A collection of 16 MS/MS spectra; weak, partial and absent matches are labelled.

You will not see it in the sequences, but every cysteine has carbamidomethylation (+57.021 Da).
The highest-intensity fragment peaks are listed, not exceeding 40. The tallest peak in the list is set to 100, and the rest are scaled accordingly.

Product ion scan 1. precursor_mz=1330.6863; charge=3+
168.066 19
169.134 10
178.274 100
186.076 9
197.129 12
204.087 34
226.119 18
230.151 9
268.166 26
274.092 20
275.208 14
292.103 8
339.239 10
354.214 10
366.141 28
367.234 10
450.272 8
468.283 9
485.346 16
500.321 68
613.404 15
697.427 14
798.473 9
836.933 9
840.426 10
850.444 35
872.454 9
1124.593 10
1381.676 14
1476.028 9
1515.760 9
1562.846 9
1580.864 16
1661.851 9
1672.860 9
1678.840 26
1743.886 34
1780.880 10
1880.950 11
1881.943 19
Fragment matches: none
Call: no peptide assigned

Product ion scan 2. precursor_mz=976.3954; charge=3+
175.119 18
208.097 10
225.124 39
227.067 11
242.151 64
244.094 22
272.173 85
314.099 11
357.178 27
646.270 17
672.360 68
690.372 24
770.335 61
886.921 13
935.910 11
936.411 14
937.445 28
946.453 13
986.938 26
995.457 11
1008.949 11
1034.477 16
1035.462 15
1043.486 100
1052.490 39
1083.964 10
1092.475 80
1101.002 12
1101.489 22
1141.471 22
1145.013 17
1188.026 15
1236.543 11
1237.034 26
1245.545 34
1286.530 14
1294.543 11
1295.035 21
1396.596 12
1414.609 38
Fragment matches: none
Call: no confident match

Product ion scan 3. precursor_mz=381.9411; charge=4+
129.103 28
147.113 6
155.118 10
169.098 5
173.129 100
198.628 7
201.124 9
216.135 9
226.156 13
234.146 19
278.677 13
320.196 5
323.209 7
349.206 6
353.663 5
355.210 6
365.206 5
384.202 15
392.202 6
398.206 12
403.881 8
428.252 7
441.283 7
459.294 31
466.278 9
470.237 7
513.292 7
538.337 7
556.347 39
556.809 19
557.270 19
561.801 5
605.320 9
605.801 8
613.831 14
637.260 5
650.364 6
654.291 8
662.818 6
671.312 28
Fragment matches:
- 147.11: y_1 +K
- 234.15: y_2 +S
- 459.29: y_4 +PK
- 556.35: y_5 +P
- 278.68: y_5 2+
- 605.80: y_10 2+
- 662.82: y_11 2+ +N
- 201.12: b_2 +TV
- 129.10: y_1-H2O
- 216.14: y_2-H2O
- 441.28: y_4-H2O
- 538.34: y_5-H2O
- 320.20: y_6-H3PO4 2+
- 513.29: y_9-H3PO4 2+
- 556.81: y_10-H3PO4 2+
- 613.83: y_11-H3PO4 2+
- 173.13: a_2
- 226.16: internal PK
- 323.21: internal PPK
Call: TVNSTRET[Phospho]PPKSK
Confidence in the match: 85%
Alternative assignments: TVNST[Phospho]RETPPKSK [10%]
Bond coverage: 6 of 12; Residues whose order the peaks leave open: T1-V2, S4-T8, P10-K11

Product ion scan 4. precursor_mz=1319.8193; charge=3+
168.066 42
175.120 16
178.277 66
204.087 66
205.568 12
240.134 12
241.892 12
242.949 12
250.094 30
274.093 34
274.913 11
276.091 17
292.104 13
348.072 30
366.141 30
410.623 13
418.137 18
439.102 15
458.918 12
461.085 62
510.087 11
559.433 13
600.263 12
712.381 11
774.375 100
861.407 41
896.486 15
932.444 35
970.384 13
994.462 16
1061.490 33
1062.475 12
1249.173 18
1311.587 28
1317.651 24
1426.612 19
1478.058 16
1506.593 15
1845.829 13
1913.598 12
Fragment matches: none
Call: none found

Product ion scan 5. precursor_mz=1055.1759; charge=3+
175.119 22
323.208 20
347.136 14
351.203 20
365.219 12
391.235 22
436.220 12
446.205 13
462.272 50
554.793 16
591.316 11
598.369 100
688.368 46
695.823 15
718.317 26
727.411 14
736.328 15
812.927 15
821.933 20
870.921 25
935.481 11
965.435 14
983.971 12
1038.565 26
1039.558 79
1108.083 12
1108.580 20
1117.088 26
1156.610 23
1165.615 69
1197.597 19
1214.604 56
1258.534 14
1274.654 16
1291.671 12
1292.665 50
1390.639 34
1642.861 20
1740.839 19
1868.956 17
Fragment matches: none
Call: unidentified

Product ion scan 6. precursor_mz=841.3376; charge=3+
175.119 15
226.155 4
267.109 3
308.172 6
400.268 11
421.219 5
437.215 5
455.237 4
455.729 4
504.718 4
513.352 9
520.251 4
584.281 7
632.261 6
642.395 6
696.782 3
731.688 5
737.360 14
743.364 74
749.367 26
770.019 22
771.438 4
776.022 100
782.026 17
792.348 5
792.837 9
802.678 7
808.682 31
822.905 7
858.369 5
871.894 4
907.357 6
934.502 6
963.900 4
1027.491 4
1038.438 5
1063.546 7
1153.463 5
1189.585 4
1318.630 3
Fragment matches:
- 175.12: y_1 +R
- 400.27: y_3 +PK
- 513.35: y_4 +I
- 642.40: y_5 +E
- 771.44: y_6 +E
- 934.50: y_7 +Y
- 1063.55: y_8 +E
- 1189.59: y_10-H3PO4
- 1318.63: y_11-H3PO4
- 871.89: y_14-H3PO4 2+
- 455.24: b_5-H3PO4
- 584.28: b_6-H3PO4
- 421.22: b_8-H3PO4 2+
- 504.72: b_9-H3PO4 2+
- 808.68: precursor-H3PO4 3+
Call: GRTAS[Phospho]ETRS[Phospho]EGS[Phospho]EYEEIPKR
Confidence in the match: 55%
Alternative assignments: GRT[Phospho]ASETRS[Phospho]EGS[Phospho]EYEEIPKR [30%]

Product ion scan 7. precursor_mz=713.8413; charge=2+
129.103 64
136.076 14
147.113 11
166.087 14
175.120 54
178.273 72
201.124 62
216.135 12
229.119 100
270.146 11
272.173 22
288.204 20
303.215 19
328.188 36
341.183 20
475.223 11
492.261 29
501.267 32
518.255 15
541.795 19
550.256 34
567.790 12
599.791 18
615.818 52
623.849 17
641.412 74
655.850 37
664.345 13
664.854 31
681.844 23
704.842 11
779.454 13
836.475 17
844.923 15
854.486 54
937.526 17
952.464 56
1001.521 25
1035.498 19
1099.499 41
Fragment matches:
- 175.12: y_1 +R
- 303.22: y_2 +K
- 641.41: y_5 +PQL
- 952.46: y_8 +GSS[Phospho]
- 1099.50: y_9 +M[Oxidation]
- 550.26: y_9 2+
- 599.79: y_10 2+ +V
- 229.12: b_2 +DL
- 328.19: b_3 +V
- 475.22: b_4 +M[Oxidation]
- 854.49: y_8-H3PO4
- 1001.52: y_9-H3PO4
- 1035.50: y_9-CH4SO
- 501.27: y_9-H3PO4 2+
- 518.26: y_9-CH4SO 2+
- 567.79: y_10-CH4SO 2+
- 201.12: a_2
- 664.85: precursor-H3PO4 2+
- 681.84: precursor-CH4SO 2+
- 704.84: precursor-H2O 2+
Call: DLVM[Oxidation]GSS[Phospho]PQLKR
Confidence in the match: 90%
Alternative assignments: DLVM[Oxidation]GS[Phospho]SPQLKR [5%]
Bond coverage: 6 of 11; Residues whose order the peaks leave open: D1-L2, G5-S7, P8-L10

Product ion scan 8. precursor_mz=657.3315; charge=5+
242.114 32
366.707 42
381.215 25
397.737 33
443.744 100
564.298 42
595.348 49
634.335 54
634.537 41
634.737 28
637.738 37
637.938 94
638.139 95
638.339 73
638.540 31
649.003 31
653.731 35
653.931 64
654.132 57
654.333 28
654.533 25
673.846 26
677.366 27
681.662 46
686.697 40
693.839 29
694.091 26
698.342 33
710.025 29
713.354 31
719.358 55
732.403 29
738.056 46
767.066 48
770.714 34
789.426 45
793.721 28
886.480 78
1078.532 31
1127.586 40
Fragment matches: none
Call: no peptide assigned

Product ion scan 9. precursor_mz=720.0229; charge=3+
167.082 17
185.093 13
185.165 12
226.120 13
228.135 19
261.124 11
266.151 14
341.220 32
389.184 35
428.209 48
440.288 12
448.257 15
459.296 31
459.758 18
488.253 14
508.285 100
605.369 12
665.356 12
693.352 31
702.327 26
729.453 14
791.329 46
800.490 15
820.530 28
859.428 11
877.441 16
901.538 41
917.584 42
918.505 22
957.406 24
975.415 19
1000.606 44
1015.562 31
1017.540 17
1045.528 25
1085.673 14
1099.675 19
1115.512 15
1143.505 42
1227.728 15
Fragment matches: none
Call: none found

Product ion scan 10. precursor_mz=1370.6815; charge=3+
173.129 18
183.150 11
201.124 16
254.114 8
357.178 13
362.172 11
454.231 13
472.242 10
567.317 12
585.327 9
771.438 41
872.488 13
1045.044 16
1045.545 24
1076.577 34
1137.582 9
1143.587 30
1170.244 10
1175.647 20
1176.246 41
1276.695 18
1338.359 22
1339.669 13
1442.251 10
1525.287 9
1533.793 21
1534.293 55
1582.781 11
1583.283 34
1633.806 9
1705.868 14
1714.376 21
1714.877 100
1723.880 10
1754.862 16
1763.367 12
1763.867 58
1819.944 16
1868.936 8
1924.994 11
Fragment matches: none
Call: none found

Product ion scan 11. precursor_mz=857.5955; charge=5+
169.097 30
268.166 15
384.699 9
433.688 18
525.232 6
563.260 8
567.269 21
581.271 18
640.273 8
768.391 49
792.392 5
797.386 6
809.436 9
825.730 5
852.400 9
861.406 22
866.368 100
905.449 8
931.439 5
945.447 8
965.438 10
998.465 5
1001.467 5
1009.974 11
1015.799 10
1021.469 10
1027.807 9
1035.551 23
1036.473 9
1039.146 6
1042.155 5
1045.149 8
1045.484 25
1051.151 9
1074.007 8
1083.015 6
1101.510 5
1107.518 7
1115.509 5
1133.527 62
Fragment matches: none
Call: not identified

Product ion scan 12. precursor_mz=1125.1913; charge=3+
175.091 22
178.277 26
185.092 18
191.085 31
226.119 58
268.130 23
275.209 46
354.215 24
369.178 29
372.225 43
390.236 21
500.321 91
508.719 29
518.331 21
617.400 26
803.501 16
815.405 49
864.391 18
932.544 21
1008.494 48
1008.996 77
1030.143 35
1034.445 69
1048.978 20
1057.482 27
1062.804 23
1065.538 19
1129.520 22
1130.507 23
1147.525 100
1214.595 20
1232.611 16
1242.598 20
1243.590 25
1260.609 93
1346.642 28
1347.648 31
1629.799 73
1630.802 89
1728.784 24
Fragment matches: none
Call: unassigned

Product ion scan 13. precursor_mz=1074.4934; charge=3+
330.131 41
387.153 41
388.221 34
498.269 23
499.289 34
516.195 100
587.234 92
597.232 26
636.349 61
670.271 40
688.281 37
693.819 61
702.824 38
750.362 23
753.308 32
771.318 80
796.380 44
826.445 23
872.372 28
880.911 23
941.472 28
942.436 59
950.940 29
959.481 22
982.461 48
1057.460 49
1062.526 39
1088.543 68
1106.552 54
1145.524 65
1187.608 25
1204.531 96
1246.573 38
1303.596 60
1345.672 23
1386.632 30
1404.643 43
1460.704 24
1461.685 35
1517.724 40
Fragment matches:
- 942.44: y_8
- 1057.46: y_9 +D
- 1204.53: y_10 +F
- 499.29: b_5
- 636.35: b_6 +H
- 796.38: b_7 +C
- 982.46: b_8 +W
- 1145.52: b_9 +Y
- 1246.57: b_10 +T
- 1303.60: b_11 +G
- 1404.64: b_12 +T
- 702.82: b_12 2+
- 1517.72: b_13 +L
- 880.91: b_15 2+ +QD
- 388.22: y_4-H3PO4
- 597.23: y_5-NH3
- 959.48: y_9-H3PO4
- 1106.55: y_10-H3PO4
- 1386.63: b_12-H2O
- 693.82: b_12-H2O 2+
- 750.36: b_13-H2O 2+
- 950.94: b_17-H2O 2+
Call: KGDVVHCWYTGTLQDGTVFDTNIQTS[Phospho]AK
Confidence in the match: 75%
Alternative assignments: KGDVVHCWYTGTLQDGTVFDTNIQT[Phospho]SAK [25%]

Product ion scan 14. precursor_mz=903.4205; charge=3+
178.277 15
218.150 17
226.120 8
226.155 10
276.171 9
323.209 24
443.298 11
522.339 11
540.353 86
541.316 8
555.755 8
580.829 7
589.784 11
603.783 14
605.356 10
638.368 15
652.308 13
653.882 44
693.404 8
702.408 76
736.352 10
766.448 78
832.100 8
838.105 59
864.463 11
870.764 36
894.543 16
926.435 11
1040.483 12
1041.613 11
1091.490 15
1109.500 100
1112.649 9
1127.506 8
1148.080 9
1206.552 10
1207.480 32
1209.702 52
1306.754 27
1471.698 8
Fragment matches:
- 218.15: y_2 +AK
- 443.30: y_4 +PK
- 540.35: y_5 +P
- 766.45: y_7 +PE
- 894.54: y_8 +K
- 1041.61: y_9 +F
- 1112.65: y_10 +A
- 1209.70: y_11 +P
- 605.36: y_11 2+
- 1306.75: y_12 +P
- 653.88: y_12 2+
- 702.41: y_13 2+ +P
- 693.40: y_13-H2O 2+
- 926.44: b_9-H3PO4
- 1040.48: b_10-H3PO4
- 1207.48: b_11-H3PO4
- 870.76: precursor-H3PO4 3+
- 226.16: internal KP
- 276.17: internal FK
- 323.21: internal PPK
- 541.32: internal PPAFK
- 638.37: internal PPPAFK
Call: AASS[Phospho]DQLRDNS[Phospho]PPPAFKPEPPKAK
Confidence in the match: 50%
Alternative assignments: AAS[Phospho]SDQLRDNS[Phospho]PPPAFKPEPPKAK [45%]

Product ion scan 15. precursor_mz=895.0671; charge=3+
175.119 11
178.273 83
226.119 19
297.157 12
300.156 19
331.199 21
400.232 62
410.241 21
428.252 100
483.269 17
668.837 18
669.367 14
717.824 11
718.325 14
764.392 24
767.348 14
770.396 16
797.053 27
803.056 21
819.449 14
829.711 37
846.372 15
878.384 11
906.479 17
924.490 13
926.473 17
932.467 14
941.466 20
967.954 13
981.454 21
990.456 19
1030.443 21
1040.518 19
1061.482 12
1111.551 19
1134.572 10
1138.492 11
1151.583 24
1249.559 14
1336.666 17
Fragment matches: none
Call: no peptide assigned

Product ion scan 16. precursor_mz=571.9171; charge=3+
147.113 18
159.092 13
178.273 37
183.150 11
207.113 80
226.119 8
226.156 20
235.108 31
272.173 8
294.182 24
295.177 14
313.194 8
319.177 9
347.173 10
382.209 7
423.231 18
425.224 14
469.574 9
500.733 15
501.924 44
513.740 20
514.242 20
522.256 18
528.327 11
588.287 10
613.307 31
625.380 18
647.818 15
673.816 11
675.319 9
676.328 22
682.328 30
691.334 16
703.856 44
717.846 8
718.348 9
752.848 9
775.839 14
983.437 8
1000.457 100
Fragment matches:
- 147.11: y_1 +K
- 294.18: y_2 +F
- 425.22: y_3 +M
- 588.29: y_4 +Y
- 675.32: y_5 +S
- 1000.46: y_8 +PNN
- 500.73: y_8 2+
- 613.31: y_10 2+ +PK
- 775.84: y_13 2+ +ASS[Phospho]
- 235.11: b_2 +YA
- 983.44: y_8-NH3
- 647.82: y_11-H3PO4 2+
- 691.33: y_12-H3PO4 2+
- 207.11: a_2
- 226.16: internal PK
Call: YASS[Phospho]PKPNNSYMFK
Confidence in the match: 95%
Alternative assignments: none close
Bond coverage: 9 of 13; Residues whose order the peaks leave open: S3-S4, P5-K6, P7-N9

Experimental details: Organisms in this study: Saccharomyces cerevisiae and Homo sapiens. These spectra were measured on Orbitrap Fusion Lumos.